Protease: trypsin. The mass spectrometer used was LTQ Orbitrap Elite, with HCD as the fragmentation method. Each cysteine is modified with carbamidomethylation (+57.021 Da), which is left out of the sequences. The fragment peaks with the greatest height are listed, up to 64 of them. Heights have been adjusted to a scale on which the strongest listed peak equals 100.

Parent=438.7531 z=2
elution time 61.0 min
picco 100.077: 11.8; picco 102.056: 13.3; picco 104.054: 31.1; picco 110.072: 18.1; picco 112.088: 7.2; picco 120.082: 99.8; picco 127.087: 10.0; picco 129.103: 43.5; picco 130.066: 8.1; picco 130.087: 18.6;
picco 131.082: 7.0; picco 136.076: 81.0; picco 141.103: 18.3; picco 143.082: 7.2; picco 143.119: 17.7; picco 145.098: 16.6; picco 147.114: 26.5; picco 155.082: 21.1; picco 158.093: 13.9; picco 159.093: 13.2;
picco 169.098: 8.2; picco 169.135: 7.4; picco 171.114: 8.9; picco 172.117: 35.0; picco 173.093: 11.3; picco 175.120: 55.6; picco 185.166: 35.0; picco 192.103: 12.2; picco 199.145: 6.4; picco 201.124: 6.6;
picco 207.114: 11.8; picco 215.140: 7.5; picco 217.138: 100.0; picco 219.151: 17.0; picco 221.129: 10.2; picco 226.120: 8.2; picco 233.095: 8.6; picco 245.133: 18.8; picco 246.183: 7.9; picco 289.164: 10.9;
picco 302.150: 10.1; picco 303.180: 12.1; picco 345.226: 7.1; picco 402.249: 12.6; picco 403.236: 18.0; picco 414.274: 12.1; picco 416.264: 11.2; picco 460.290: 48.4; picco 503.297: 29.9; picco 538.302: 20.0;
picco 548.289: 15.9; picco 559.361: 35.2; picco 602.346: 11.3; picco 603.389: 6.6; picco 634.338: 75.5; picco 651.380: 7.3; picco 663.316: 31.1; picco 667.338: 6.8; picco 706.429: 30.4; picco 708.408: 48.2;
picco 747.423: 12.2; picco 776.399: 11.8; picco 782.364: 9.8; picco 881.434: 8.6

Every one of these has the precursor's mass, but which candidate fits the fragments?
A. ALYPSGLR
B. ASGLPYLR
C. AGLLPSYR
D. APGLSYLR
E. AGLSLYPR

Final answer: D, APGLSYLR.

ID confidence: confident
Fragment annotation: 136.076 imm(Y), 175.120 y1+, 708.408 y6+, 538.302 y4+, 141.103 a2+, 403.236 y7++, 158.093 y1-NH3+, 226.120 b3+, 169.098 b2+, 651.380 y5+, 112.088 imm(R-NH3)